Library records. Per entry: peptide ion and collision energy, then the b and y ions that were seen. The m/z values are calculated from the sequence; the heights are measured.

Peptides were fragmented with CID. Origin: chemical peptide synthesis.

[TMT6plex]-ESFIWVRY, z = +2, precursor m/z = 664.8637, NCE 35
338.182 4 y2
359.213 25 b1
368.711 3 y5^2
437.251 5 y3
442.245 1 y6^2
446.245 16 b2
574.327 100 b7^2
593.313 33 b3
623.330 19 y4
706.397 84 b4
736.414 12 y5
883.482 14 y6
892.477 71 b5
970.515 46 y7
991.545 38 b6

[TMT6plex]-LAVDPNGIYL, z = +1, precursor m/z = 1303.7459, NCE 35
414.291 6 b2
513.360 8 b3
579.314 2 y5
628.387 100 b4
676.366 3 y6
791.393 1 y7
839.482 4 b6
896.504 9 b7
1009.588 38 b8
1172.651 38 b9

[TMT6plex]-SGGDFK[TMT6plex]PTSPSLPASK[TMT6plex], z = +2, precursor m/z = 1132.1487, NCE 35
376.276 6 y1
431.245 2 b3
463.308 14 y2
534.345 1 y3
546.272 37 b4
631.398 96 y4
668.369 2 b9^2
693.341 6 b5
744.482 12 y5
760.411 7 b11^2
785.982 7 y11^2
816.953 10 b12^2
831.514 6 y6
859.516 93 y12^2
865.480 2 b13^2
900.998 5 b14^2
917.030 3 y13^2
928.567 65 y7
944.514 3 b15^2
945.540 4 y14^2
974.051 12 y15^2
1015.599 17 y8
1050.598 98 b6
1116.646 5 y9
1147.651 1 b7
1213.699 100 y10
1248.699 12 b8
1335.731 19 b9
1432.784 1 b10
1519.816 10 b11
1570.957 6 y11
1632.900 38 b12
1718.025 23 y12
1800.990 6 b14
1888.022 3 b15

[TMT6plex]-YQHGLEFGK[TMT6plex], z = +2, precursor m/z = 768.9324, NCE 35
376.276 35 y1
393.234 31 b1
411.750 2 y5^2
414.732 2 b5^2
433.297 26 y2
479.253 10 b6^2
521.292 72 b2
552.787 2 b7^2
580.366 74 y3
581.298 17 b8^2
658.351 52 b3
709.408 41 y4
715.372 33 b4
822.492 21 y5
828.457 46 b5
879.514 100 y6
957.499 52 b6
1016.573 81 y7
1104.568 20 b7
1144.631 17 y8
1161.589 14 b8

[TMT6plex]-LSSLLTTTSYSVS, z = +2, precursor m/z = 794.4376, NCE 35
630.402 100 b4
643.293 100 y6
743.486 67 b5
744.341 33 y7
844.534 33 b6
845.389 33 y8
945.582 33 b7
958.473 33 y9
1046.630 33 b8
1133.661 17 b9
1296.725 33 b10

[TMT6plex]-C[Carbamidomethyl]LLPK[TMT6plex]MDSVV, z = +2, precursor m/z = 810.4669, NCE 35
390.201 8 b1
503.285 11 b2
535.843 4 b5^2
601.364 5 b6^2
615.870 1 y9^2
616.369 20 b3
658.877 100 b7^2
702.393 23 b8^2
751.927 30 b9^2
1004.565 27 y7
1117.649 6 y8
1230.733 4 y9

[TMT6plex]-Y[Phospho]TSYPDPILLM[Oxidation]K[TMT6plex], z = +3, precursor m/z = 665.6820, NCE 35
262.159 3 y2^2
318.701 15 y3^2
375.243 23 y4^2
376.276 78 y1
431.785 3 y5^2
473.200 13 b1
480.312 55 y6^2
523.311 79 y2
537.825 7 y7^2
574.248 11 b2
586.352 64 y8^2
636.395 100 y3
711.399 7 y10^2
749.479 38 y4
824.343 44 b4
862.563 5 y5
921.396 4 b5
959.616 8 y6
1036.423 42 b6
1074.643 2 y7
1171.696 3 y8
1246.559 15 b8
1359.644 5 b9

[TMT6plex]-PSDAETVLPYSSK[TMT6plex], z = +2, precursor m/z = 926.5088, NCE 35
376.276 32 y1
414.255 5 b2
462.274 3 y6^2
463.308 8 y2
529.282 47 b3
550.340 17 y3
600.319 10 b4
662.372 2 y10^2
713.403 11 y4
729.362 23 b5
763.401 6 y12^2
810.456 100 y5
830.409 28 b6
929.478 12 b7
1022.608 14 y7
1042.562 48 b8
1123.656 13 y8
1252.699 14 y9
1302.678 3 b10
1323.736 38 y10
1389.710 5 b11
1438.763 2 y11
1476.742 21 b12

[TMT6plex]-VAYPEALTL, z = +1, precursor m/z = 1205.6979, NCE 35
400.276 22 b2
546.313 1 y5
563.339 80 b3
643.366 14 y6
660.392 2 b4
789.434 41 b5
806.429 10 y7
860.472 63 b6
877.467 3 y8
973.556 100 b7
1074.603 61 b8

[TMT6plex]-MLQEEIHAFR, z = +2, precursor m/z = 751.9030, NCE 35
322.187 7 y2
361.211 41 b1
386.709 1 y6^2
393.224 9 y3
474.295 38 b2
515.259 6 y8^2
530.283 25 y4
555.794 81 b7^2
571.801 4 y9^2
591.313 59 b8^2
602.353 32 b3
643.367 84 y5
664.847 21 b9^2
731.396 45 b4
772.410 46 y6
860.439 100 b5
901.453 27 y7
973.523 96 b6
1029.511 40 y8
1110.582 27 b7
1142.595 70 y9
1181.619 13 b8
1328.687 26 b9

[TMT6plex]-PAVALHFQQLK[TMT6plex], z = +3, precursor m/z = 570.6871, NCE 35
376.276 64 y1
398.260 6 b2
409.758 100 b6^2
446.776 8 y5^2
483.292 26 b7^2
489.360 51 y2
497.328 25 b3
515.306 16 y6^2
547.321 56 b8^2
607.366 3 y8^2
611.351 60 b9^2
617.418 58 y3
656.901 1 y9^2
667.893 24 b10^2
681.450 98 b5
692.419 2 y10^2
745.477 51 y4
818.509 27 b6
892.545 33 y5
965.577 5 b7
1029.604 3 y6

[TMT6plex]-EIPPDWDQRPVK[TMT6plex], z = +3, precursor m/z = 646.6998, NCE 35
286.702 1 y3^2
359.213 7 b1
364.753 2 y4^2
376.276 6 y1
428.782 100 y5^2
472.297 17 b2
475.344 1 y2
569.350 2 b3
572.397 16 y3
579.335 74 y7^2
683.851 7 b9^2
685.375 2 y9^2
733.901 22 y10^2
781.429 33 b5
790.443 4 y11^2
856.557 1 y5
1082.536 23 b7